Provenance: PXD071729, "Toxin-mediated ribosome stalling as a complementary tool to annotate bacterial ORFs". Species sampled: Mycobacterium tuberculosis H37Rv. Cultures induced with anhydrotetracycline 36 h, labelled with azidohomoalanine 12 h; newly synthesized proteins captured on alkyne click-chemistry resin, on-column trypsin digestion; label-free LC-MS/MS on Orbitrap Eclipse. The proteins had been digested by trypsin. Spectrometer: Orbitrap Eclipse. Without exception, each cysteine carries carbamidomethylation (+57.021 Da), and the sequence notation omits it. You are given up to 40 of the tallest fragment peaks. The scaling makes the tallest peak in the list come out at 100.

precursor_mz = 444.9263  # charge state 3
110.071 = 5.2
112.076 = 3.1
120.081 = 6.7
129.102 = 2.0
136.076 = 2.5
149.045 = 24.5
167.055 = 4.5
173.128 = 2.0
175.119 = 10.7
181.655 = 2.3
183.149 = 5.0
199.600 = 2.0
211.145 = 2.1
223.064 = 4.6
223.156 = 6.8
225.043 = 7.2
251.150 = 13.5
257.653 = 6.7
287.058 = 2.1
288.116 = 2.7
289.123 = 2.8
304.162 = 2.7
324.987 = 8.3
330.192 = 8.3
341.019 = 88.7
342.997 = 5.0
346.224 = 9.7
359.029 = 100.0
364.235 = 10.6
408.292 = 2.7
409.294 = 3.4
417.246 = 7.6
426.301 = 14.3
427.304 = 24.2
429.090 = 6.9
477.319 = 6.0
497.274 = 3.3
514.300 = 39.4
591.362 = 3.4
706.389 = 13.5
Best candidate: HLLINDLPIER
Match confidence: 99%
PTMs: none
Monoisotopic mass: 1331.7561 Da
Explained intensity: 29%
Bonds covered: 9 of 10
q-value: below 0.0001
Measured neutral mass: 1331.757 Da
Order not fixed by the main ion series: H1-L2
Interpreted peaks: 175.12 [y1+], 304.16 [y2+], 417.25 [y3+], 514.30 [y4+], 257.65 [y4++], 251.15 [b2+], 364.24 [b3+], 477.32 [b4+], 591.36 [b5+], 706.39 [b6+], 497.27 [y4-NH3+], 346.22 [b3-H2O+], 223.16 [a2+], 110.07 [H immonium]